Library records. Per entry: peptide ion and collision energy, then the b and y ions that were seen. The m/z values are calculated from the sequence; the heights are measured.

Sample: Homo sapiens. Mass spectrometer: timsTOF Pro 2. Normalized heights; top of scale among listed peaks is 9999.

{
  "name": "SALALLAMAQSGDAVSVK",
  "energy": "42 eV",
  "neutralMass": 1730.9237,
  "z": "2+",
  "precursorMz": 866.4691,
  "Mz": [333.213,343.198,456.282,503.319,640.403,675.367,762.399,771.443,890.458,961.495,970.539,1092.535,1163.573,1276.657],
  "height": [9999,5082,3559,4831,2541,3559,4831,2373,4152,4746,763,2541,5082,4660],
  "assignment": ["y3","b4","b5","y5","b7","y7","y8","b8","y9","y10","b10","y11","y12","y13"]
}

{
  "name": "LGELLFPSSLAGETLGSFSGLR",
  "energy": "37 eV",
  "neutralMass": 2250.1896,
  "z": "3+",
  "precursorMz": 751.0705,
  "Mz": [300.155,345.224,413.239,432.257,526.324,579.325,666.357,673.392,723.378,789.910,836.462,857.477,937.510,944.509,1057.593,1066.553,1123.574,1128.630,1194.611,1314.694,1415.742],
  "height": [5605,4650,2229,2549,5859,1656,2676,2866,9999,3567,2549,573,3249,3440,764,3693,3056,3376,1401,1274,573],
  "assignment": ["b3","y3","b4","y4","b5","y5","y6","b6","y7","y16^2","y8","b8","y9","b9","b10","y10","y11","b11","y12","b13","b14"]
}

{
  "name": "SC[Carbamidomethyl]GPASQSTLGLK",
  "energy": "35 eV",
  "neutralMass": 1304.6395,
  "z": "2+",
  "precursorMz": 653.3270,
  "Mz": [402.144,560.213,618.382,746.441,833.473,904.510,989.436,1001.563,1058.584],
  "height": [8300,9433,8681,7924,9999,7167,3584,2075,9623],
  "assignment": ["b4","b6","y6","y7","y8","y9","b10","y10","y11"]
}

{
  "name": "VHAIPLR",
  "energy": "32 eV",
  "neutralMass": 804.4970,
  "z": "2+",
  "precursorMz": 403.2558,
  "Mz": [237.135,288.203,385.256,421.256,498.340,569.377,706.436],
  "height": [7538,5229,8920,3794,3691,9999,974],
  "assignment": ["b2","y2","y3","b4","y4","y5","y6"]
}

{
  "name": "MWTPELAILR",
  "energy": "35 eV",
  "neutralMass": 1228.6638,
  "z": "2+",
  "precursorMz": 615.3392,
  "Mz": [318.127,401.287,419.175,472.324,585.408,714.451,811.504,912.551,1098.631],
  "height": [3803,3120,2693,2607,2863,2734,9999,3247,3803],
  "assignment": ["b2","y3","b3","y4","y5","y6","y7","y8","y9"]
}

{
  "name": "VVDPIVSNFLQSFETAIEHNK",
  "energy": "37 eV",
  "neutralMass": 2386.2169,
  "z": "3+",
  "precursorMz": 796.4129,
  "Mz": [314.171,398.215,411.224,524.308,527.257,544.772,588.288,623.376,640.341,711.378,782.394,812.426,824.451,839.415,882.931,932.465,941.469,989.007,1037.534,1088.537,1095.047,1144.582,1175.569,1303.628],
  "height": [5483,2097,3708,3952,7660,6371,7016,1693,7177,7660,4838,2097,3386,5244,3466,6611,4597,5966,9999,2258,6371,1936,6127,2661],
  "assignment": ["b3","y3","b4","b5","y4","y9^2","y10^2","b6","y5","y6","y13^2","y7","b8","y14^2","y15^2","y16^2","y8","y17^2","y18^2","y9","y19^2","y20^2","y10","y11"]
}

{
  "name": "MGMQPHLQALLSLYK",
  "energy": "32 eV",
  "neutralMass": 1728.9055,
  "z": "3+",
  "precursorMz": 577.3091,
  "Mz": [310.176,423.260,510.292,593.353,623.376,641.880,771.429,792.407,799.940,807.497,935.556,1048.640,1282.752],
  "height": [4760,6093,5522,9618,4189,9999,7236,5429,857,5331,3332,1904,6474],
  "assignment": ["y2","y3","y4","y10^2","y5","y11^2","y13^2","b14^2","y14^2","y7","y8","y9","y11"]
}

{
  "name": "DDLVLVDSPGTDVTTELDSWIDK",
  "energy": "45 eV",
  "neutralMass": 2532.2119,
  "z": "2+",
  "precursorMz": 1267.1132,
  "Mz": [262.140,344.145,375.224,443.214,556.298,648.335,655.366,763.362,770.393,857.425,876.446,954.478,1106.536,1112.547,1207.584,1427.690],
  "height": [6664,2929,7880,6264,8280,4948,6362,9999,3635,6464,3435,4848,2929,5556,4243,3435],
  "assignment": ["y2","b3","y3","b4","b5","y5","b6","y6","b7","b8","y7","b9","y9","b11","y10","b14"]
}

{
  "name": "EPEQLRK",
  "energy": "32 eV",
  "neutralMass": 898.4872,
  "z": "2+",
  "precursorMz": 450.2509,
  "Mz": [227.103,303.214,416.298,544.357,597.288,673.399,753.389,770.452],
  "height": [3554,3618,4919,5395,1618,9999,2951,1777],
  "assignment": ["b2","y2","y3","y4","b5","y5","b6","y6"]
}

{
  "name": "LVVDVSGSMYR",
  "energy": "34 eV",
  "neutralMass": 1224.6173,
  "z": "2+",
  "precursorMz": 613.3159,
  "Mz": [427.255,613.276,700.308,799.377,888.450,914.404,1013.472],
  "height": [6708,7924,9999,1219,9511,8778,4267],
  "assignment": ["b4","y5","y6","y7","b9","y8","y9"]
}

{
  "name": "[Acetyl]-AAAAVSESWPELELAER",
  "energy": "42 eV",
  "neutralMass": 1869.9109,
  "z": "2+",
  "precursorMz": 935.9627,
  "Mz": [256.129,327.166,375.199,426.235,488.283,513.267,617.325,642.309,729.341,730.409,859.452,956.505,1142.584,1229.616,1358.659,1445.691,1544.759],
  "height": [8354,8417,1582,1709,4746,4431,4558,2595,2341,696,2152,9999,4494,2088,2849,2025,1961],
  "assignment": ["b3","b4","y3","b5","y4","b6","y5","b7","b8","y6","y7","y8","y9","y10","y11","y12","y13"]
}

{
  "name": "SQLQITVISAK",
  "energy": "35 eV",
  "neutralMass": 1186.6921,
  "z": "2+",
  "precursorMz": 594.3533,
  "Mz": [216.098,305.182,329.182,418.266,517.334,618.382,731.466,859.525,972.609],
  "height": [4680,9042,9999,5532,3403,1064,5424,5849,8402],
  "assignment": ["b2","y3","b3","y4","y5","y6","y7","y8","y9"]
}